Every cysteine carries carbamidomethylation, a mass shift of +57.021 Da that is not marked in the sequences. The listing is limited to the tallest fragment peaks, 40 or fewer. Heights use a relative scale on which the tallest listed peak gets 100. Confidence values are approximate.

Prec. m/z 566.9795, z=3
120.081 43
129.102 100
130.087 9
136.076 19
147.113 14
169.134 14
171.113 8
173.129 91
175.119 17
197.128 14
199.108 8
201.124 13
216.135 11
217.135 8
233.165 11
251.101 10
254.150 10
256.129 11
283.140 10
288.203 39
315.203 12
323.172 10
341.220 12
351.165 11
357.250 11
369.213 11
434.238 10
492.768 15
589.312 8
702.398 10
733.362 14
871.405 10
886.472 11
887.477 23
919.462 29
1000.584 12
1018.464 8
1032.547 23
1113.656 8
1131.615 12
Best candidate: SINGPVVLSVSSHQFK
Probability correct: 90%
PTMs: none; Elemental formula: C76H123N21O23; Monoisotopic mass: 1697.9101 Da; Intensity explained: 50%; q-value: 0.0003; Protein: CUB domain-containing protein (DPMN_170923, A0A9D4E0A6); Location: 34-49; Precursor neutral mass: 1697.917 Da
Assignments: 129.10 y_1-H2O, 173.13 a_2, 120.08 Imm-F, 919.46 y_8, 1032.55 y_9, 733.36 y_6, 147.11 y_1, 201.12 b_2, 1131.62 y_10, 254.15 internal GPV, 130.09 y_1-NH3

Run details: Sample from Dreissena polymorpha. Enzyme used for proteolysis: trypsin. Tandem mass spectra were obtained on Q Exactive HF.